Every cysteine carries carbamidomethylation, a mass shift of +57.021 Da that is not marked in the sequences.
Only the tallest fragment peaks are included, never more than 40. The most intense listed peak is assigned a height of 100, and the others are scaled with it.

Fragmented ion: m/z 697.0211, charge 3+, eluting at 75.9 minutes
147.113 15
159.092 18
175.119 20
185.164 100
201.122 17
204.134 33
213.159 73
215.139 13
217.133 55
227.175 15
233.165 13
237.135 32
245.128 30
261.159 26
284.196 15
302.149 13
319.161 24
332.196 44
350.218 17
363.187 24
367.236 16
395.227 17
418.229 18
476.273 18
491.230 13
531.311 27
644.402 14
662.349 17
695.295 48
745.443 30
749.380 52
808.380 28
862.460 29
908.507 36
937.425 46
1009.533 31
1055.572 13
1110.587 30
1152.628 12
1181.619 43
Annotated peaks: 147.11 is y1, 204.13 is y2, 237.14 is b2, 319.16 is y3, 350.22 is b3, 418.23 is y4, 531.31 is y5, 644.40 is y6, 695.30 is b6, 745.44 is y7, 808.38 is b7, 908.51 is y8, 937.43 is b8, 1055.57 is y9, 1152.63 is y10
Possible identities:
- VHLDDDLEPFYTILVDGK, probability 0.99
Elemental formula: C96H145N21O31
Calculated monoisotopic mass: 2088.0415 Da
Precursor error: -0.0 ppm
Matched intensity: 35%
Bonds covered: 14 of 17
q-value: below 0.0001
Species: Phaeodactylum tricornutum
Observed mass: 2088.041 Da
Probable co-eluting peptide: VLATFISWLSEK (2+, m/z 697.39): 213.16 is b2, 284.20 is b3, 363.19 is y3, 476.27 is y4, 662.35 is y5, 749.38 is y6, 862.46 is y7, 1009.53 is y8, 1110.59 is y9, 1181.62 is y10

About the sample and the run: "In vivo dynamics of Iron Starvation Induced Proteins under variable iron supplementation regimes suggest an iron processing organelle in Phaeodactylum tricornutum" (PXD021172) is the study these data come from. Sample species: Phaeodactylum tricornutum. The sample: material: cells. Digestion protease: trypsin. Acquisition instrument: Q Exactive Plus.